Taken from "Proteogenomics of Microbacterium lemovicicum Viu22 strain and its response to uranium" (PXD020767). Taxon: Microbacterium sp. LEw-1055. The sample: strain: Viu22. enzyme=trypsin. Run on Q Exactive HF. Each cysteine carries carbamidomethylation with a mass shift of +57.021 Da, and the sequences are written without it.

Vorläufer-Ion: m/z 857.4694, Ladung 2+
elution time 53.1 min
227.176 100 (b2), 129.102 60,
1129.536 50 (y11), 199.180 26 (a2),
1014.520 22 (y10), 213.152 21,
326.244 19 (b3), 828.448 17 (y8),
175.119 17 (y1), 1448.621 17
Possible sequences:
1. IIVMKDGEIVEAGPSR (90%)
Modifications: none
Chemical formula: C74H128N20O24S
Calculated monoisotopic mass: 1712.9131 Da
Mass error: +6.5 ppm
Matched intensity: 72%
Bonds covered: 6 of 15
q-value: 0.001
Neutral mass: 1712.924 Da
Order not shown by the fragments: M4-K5, G7-E8, I9-S15